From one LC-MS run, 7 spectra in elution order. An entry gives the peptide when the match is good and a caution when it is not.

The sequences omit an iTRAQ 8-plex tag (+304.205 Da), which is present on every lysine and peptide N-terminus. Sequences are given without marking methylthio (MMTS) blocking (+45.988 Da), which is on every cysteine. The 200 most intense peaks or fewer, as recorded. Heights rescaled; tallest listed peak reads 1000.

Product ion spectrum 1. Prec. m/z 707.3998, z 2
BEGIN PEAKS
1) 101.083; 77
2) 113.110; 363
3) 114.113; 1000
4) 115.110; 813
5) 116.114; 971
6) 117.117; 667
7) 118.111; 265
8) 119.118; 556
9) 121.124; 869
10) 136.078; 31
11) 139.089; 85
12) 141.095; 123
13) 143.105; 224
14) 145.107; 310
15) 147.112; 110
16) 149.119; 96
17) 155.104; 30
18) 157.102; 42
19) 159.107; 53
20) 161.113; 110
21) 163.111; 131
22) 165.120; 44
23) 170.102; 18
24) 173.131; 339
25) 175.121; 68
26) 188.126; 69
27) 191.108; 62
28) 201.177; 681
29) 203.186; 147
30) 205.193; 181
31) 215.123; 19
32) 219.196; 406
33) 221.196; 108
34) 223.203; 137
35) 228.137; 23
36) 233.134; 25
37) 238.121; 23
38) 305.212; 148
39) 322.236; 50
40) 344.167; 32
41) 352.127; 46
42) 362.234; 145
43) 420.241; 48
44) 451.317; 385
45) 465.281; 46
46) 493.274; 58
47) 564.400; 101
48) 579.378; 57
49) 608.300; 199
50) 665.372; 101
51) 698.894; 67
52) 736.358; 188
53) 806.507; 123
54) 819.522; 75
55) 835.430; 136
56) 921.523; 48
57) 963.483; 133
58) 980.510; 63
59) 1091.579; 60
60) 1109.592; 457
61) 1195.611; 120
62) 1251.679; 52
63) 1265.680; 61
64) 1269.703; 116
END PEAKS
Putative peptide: GMN(deam)GAVQK, secure
Formula: C46[13C]14H104N16[15N]2O18S
Monoisotopic mass: 1412.7907 Da
Assignments: 114.113 tag reporter, 116.114 tag reporter, 115.110 tag reporter, 117.117 tag reporter, 119.118 tag reporter, 451.317 y1, 113.110 tag reporter, 118.111 tag reporter, 608.300 b3, 736.358 b5, 305.212 intact tag, 362.234 b1, 835.430 b6, 963.483 b7, 806.507 y5, 698.894 parent-NH3++, 493.274 b2, 579.378 y2, 921.523 y6, 465.281 a2

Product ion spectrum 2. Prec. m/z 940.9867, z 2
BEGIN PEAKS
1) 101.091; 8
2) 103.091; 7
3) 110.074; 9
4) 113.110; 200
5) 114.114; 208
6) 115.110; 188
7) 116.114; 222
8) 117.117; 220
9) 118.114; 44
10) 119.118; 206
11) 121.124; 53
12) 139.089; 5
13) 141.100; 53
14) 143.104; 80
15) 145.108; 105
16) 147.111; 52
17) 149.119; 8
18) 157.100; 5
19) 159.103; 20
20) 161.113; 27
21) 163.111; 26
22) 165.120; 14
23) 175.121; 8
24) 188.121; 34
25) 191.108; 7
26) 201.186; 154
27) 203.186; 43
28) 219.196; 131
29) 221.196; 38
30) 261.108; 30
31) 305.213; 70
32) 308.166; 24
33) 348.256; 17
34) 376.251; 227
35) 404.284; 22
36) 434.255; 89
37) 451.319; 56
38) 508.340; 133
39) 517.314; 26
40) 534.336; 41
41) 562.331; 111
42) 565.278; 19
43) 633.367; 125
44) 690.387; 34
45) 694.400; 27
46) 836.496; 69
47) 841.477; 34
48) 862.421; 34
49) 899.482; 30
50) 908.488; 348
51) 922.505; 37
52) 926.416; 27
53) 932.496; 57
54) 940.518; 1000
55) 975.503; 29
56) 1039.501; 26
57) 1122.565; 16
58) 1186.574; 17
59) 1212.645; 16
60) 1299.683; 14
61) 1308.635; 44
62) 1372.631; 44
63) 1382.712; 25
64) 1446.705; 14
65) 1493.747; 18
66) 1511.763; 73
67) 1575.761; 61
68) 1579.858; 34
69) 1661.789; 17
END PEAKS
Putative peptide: EM(ox)SGSNIFADGK picked at isotope +1, secure
Formula: C66[13C]14H130N20[15N]2O27S
Monoisotopic mass: 1878.9607 Da
Assignments: 908.488 parent-CH4SO++, 116.114 tag reporter, 117.117 tag reporter, 114.114 tag reporter, 119.118 tag reporter, 113.110 tag reporter, 115.110 tag reporter, 508.340 y2, 434.255 b1, 305.213 intact tag, 451.319 y1, 118.114 tag reporter, 1308.635 b10-CH4SO, 1372.631 b10, 841.477 y5, 862.421 b6-CH4SO, 975.503 b7-CH4SO, 926.416 b6, 694.400 y4, 1039.501 b7, 1382.712 y11-CH4SO, 1186.574 b8, 1212.645 y9, 1122.565 b8-CH4SO, 1446.705 y11, 1299.683 y10

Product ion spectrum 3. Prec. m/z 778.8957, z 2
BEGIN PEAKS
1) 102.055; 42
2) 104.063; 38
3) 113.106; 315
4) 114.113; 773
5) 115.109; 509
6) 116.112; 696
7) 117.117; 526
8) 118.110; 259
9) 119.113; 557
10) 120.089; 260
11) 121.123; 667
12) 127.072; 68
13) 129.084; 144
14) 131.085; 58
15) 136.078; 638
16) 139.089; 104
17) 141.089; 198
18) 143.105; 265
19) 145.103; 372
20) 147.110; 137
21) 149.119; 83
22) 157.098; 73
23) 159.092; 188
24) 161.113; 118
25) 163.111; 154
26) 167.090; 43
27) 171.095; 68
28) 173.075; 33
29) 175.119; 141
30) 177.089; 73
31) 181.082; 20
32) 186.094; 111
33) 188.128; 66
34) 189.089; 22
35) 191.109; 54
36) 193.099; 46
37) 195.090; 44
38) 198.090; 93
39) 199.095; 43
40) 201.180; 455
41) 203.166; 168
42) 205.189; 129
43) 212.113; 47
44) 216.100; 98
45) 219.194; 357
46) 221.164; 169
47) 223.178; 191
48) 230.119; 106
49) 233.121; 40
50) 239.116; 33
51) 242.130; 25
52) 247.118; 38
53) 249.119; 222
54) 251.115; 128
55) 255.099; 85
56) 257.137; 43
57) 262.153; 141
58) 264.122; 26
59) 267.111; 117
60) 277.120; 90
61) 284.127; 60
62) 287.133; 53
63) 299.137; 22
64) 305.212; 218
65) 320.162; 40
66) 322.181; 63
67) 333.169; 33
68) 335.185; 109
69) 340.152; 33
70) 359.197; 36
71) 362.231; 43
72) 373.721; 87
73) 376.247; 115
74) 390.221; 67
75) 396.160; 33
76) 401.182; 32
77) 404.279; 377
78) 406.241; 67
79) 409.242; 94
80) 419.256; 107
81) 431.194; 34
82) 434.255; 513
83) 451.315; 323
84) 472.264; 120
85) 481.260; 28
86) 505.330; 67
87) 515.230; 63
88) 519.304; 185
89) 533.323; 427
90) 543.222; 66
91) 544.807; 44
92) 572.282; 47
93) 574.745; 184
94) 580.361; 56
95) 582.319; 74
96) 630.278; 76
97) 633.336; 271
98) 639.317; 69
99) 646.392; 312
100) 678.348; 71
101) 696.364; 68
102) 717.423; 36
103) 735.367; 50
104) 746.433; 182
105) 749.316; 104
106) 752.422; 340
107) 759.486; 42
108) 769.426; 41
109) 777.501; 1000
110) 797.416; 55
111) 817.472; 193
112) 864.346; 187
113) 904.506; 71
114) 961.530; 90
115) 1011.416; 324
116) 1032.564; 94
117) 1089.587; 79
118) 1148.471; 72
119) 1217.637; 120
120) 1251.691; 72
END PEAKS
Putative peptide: VQDVASGAGQYSA, probable
Formula: C59[13C]7H105N18[15N]O24
Monoisotopic mass: 1555.7785 Da
Cleavage: one end was not made by the enzyme
Assignments: 114.113 tag reporter, 116.112 tag reporter, 136.078 immonium Y, 119.113 tag reporter, 117.117 tag reporter, 115.109 tag reporter, 404.279 b1, 113.106 tag reporter, 118.110 tag reporter, 305.212 intact tag, 817.472 b5, 746.433 b4, 1217.637 b10, 1032.564 b8, 961.530 b7, 1089.587 b9, 177.089 y2, 904.506 b6, 340.152 y3

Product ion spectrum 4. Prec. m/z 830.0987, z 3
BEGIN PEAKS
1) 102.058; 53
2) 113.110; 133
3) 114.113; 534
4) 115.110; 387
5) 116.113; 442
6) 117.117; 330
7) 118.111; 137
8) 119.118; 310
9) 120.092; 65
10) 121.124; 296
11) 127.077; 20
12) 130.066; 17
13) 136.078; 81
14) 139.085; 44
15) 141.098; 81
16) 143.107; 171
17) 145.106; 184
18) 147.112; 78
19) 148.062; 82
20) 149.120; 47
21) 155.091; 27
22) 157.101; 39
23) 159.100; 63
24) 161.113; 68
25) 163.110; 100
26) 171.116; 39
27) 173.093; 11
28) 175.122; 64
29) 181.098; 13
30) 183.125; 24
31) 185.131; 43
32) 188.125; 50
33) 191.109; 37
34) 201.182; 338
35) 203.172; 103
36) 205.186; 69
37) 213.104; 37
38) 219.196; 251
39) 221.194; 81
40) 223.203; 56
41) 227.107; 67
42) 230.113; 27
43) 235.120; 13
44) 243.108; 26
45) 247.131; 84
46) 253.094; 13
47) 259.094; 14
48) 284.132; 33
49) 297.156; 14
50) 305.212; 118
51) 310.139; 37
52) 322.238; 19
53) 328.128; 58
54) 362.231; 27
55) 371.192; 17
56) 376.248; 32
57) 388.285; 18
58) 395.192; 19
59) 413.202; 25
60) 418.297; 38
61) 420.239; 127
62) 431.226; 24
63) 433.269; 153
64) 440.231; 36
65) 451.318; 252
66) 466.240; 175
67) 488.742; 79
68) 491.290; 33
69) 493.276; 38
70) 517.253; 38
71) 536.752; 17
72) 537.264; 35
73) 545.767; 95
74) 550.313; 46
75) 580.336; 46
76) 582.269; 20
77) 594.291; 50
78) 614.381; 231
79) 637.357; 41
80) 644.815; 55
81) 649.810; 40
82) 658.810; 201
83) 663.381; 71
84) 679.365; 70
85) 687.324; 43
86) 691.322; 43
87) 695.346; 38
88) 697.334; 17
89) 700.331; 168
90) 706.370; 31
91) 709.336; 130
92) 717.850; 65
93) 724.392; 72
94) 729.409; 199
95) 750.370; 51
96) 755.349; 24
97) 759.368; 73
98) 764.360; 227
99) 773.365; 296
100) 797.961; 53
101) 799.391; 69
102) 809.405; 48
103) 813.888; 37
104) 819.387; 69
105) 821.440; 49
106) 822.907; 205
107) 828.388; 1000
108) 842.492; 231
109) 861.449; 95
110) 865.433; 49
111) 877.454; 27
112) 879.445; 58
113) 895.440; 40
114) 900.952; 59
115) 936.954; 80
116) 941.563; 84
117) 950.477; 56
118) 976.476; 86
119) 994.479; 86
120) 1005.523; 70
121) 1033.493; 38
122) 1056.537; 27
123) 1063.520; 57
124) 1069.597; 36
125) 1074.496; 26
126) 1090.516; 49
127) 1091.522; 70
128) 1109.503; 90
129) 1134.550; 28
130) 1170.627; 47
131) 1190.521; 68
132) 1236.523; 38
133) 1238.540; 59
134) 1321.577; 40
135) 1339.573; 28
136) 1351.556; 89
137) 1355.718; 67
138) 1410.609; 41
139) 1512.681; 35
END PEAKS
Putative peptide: QFGSHN(deam)GGPETQVIDYK picked at isotope +2, probable
Formula: C96[13C]14H168N28[15N]2O35
Monoisotopic mass: 2485.2699 Da
Assignments: 114.113 tag reporter, 116.113 tag reporter, 115.110 tag reporter, 117.117 tag reporter, 119.118 tag reporter, 773.365 b12++, 451.318 y1, 614.381 y2, 842.492 y4, 764.360 b12-H2O++, 822.907 b13++, 658.810 b10++, 729.409 y3, 700.331 b11-H2O++, 433.269 b1, 118.111 tag reporter, 113.110 tag reporter, 709.336 b11++, 305.212 intact tag, 861.449 b5, 545.767 b8++, 976.476 b6, 941.563 y5, 936.954 b15++, 488.742 b6++, 724.392 b4, 1091.522 b8 M+1, 879.445 b14++, 594.291 b9++, 1090.516 b8, 580.336 b2, 637.357 b3, 649.810 b10-H2O++, 1033.493 b7, 517.253 b7++, 813.888 b13-H2O++, 431.226 b5++, 536.752 b8-H2O++

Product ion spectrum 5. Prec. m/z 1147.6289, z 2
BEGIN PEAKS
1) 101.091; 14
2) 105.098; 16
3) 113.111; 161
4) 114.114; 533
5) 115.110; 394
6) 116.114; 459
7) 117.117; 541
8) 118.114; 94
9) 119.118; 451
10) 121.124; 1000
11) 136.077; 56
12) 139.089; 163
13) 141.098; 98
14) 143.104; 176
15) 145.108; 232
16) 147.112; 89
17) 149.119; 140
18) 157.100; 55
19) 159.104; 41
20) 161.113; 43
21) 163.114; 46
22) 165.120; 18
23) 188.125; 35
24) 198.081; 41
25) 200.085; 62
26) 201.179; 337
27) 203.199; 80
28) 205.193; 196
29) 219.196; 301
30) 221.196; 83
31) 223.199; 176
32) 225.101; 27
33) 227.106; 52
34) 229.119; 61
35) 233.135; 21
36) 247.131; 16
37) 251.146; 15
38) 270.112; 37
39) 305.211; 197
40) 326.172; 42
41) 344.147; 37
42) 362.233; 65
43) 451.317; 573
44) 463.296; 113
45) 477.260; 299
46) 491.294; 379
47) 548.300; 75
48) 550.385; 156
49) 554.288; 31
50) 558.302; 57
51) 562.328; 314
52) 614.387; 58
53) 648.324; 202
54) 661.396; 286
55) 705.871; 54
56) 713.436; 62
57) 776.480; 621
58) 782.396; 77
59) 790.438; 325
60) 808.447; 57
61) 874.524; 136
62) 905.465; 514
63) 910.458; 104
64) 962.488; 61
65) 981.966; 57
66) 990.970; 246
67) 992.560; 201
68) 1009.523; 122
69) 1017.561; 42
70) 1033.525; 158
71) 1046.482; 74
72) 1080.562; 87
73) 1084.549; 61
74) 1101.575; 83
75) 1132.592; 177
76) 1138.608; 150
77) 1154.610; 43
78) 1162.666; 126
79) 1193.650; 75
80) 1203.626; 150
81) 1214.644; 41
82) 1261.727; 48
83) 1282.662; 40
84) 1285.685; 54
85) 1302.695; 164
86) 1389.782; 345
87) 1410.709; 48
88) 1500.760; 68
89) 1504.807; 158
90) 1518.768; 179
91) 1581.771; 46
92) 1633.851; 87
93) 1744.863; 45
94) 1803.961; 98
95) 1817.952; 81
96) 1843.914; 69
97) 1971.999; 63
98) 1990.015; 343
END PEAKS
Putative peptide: GN(deam)AYAQVAIGTDDVYK, outside chance
Assignments: 451.317 y1, 117.117 tag reporter, 114.114 tag reporter, 116.114 tag reporter, 119.118 tag reporter, 115.110 tag reporter, 477.260 b2, 305.211 intact tag, 113.111 tag reporter, 1138.608 parent-H2O++, 1009.523 b7, 910.458 b6, 118.114 tag reporter, 1080.562 b8, 1101.575 y7, 1817.952 y14, 782.396 b5, 1193.650 b9, 548.300 b3, 1843.914 b15, 362.233 b1, 713.436 y3, 1084.549 y7-NH3, 614.387 y2, 136.077 immonium Y, 1285.685 y9, 1581.771 b13, 1214.644 y8

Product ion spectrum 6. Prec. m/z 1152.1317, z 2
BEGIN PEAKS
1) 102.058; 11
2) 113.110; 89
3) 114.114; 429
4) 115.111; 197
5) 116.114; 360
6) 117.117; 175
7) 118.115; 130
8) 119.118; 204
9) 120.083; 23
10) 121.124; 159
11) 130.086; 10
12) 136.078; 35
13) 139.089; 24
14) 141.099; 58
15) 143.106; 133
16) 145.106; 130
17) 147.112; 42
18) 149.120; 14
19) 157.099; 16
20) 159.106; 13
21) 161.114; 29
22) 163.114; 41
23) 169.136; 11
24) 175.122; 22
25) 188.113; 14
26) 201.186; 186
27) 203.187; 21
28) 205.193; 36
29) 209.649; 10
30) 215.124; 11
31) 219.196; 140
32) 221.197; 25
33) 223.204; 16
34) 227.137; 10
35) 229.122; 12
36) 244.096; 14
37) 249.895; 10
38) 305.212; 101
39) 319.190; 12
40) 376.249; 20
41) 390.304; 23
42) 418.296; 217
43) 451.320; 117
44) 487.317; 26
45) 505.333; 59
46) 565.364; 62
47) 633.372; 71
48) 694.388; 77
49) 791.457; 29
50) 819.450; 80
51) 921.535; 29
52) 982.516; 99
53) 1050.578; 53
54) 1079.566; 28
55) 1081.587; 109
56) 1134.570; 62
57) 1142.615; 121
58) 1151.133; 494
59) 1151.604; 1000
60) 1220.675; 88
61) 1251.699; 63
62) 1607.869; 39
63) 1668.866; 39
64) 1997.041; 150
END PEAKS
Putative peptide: LSQGEYVAVENIENK picked at isotope +2, secure
Formula: C87[13C]14H165N25[15N]2O33
Monoisotopic mass: 2300.2473 Da
Assignments: 1151.133 parent++, 114.114 tag reporter, 116.114 tag reporter, 418.296 b1, 119.118 tag reporter, 115.111 tag reporter, 117.117 tag reporter, 118.115 tag reporter, 1142.615 parent-NH3++, 451.320 y1, 1081.587 b7, 305.212 intact tag, 982.516 b6, 113.110 tag reporter, 1220.675 y8, 819.450 b5, 1251.699 b9, 565.364 y2, 505.333 b2, 1050.578 y6, 1607.869 b12, 1668.866 y12, 136.078 immonium Y, 791.457 a5, 921.535 y5, 487.317 b2-H2O, 390.304 a1, 244.096 int. EN

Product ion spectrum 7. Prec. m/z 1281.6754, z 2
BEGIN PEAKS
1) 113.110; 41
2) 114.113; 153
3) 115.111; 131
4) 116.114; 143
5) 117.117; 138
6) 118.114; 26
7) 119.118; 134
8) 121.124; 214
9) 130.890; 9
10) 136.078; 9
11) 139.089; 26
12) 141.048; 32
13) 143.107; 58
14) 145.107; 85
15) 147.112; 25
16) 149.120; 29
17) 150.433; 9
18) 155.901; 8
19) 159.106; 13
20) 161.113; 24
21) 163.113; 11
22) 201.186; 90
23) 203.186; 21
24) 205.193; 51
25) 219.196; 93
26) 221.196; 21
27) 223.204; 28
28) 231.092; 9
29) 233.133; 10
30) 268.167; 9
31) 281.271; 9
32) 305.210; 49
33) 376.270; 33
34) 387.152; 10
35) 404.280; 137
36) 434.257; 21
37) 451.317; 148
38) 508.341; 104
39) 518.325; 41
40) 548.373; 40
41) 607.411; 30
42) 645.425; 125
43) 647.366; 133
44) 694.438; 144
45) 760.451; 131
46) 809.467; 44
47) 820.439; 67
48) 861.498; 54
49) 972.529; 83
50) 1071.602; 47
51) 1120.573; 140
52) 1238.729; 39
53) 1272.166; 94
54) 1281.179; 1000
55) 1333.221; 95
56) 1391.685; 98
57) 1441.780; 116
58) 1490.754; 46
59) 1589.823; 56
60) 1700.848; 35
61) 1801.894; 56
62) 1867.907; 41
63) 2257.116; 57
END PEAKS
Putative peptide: VNEITSGN(deam)GVDVVYDSVGK picked at isotope +1, probable
Formula: C97[13C]14H181N27[15N]2O39
Monoisotopic mass: 2560.3482 Da
Assignments: 1281.179 parent++, 114.113 tag reporter, 451.317 y1, 694.438 y4, 116.114 tag reporter, 1120.573 b8, 117.117 tag reporter, 404.280 b1, 119.118 tag reporter, 647.366 b3, 115.111 tag reporter, 760.451 b4, 1441.780 y11, 508.341 y2, 1391.685 b11, 1272.166 parent-H2O++, 972.529 y6, 1589.823 b13, 1801.894 y15, 861.498 b5, 305.210 intact tag, 1071.602 y7, 1490.754 b12, 809.467 y5, 113.110 tag reporter, 518.325 b2, 1867.907 b15, 1700.848 y14, 607.411 y3, 118.114 tag reporter, 387.152 int. N(deam)GVD, 136.078 immonium Y

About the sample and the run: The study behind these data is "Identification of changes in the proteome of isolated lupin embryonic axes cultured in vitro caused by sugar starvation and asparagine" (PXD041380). Species listed for the study: Lupinus albus and Lupinus mutabilis. Sample conditions: material: embryonic axes; time: 96 h in vitro culture; medium: Heller medium. Digested with trypsin. For these measurements the instrument was Q Exactive.